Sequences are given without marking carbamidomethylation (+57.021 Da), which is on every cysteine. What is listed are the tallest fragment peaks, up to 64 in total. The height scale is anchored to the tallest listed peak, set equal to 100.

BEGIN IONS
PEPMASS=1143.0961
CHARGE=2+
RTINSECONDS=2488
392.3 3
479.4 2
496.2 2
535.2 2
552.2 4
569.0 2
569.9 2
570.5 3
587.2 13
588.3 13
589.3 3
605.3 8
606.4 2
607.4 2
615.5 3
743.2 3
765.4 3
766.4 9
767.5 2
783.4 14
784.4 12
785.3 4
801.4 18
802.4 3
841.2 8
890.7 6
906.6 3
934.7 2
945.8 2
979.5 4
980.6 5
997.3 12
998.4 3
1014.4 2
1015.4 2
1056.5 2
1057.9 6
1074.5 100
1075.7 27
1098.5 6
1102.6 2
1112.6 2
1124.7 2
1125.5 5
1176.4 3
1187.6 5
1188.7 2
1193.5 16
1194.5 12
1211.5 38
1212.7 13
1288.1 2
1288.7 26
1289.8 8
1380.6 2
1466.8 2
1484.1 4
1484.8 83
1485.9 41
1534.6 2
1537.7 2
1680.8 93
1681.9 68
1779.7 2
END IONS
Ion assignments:
y12	1074.5
y18	1680.8
y16	1484.8
y18 isotope	1681.9
y16 isotope	1485.9
b12	1211.5
y12 isotope	1075.7
y14	1288.7
b8	801.4
b12-H2O	1193.5
b8-H2O	783.4
b6-NH3	588.3
b6-H2O	587.2
b12 isotope	1212.7
b10	997.3
b12-H2O isotope	1194.5
b6	605.3
y14 isotope	1289.8
y18 2+	841.2
y19 2+	890.7
b11	1098.5
y13	1187.6
b10-NH3	980.6
b10-H2O	979.5
b8 isotope	802.4
b10 isotope	998.4
b6-NH3 isotope	589.3
y10	906.6
y13 isotope	1188.7
b6 isotope	606.4
b16	1537.7
y16-H2O	1466.8
ID: GNSCSVPVPVTIPAGTVTSSGAVK, 0.90
Mods: only the fixed ones; Precursor error: +1.9 ppm; Cleavages seen: 8 of 23; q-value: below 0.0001

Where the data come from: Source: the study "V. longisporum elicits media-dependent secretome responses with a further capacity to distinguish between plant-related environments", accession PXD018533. The sample was prepared from Verticillium longisporum. Sample conditions: strain: Vl43; material: culture supernatant (exoproteome); medium: simulated xylem medium; time: 4 days in test medium after 4 days pre-culture. The enzyme used for digestion was trypsin. Fragmentation was carried out by CID, with LTQ Orbitrap Velos as the instrument. MS2 resolution: low (0.5 m/z tolerance).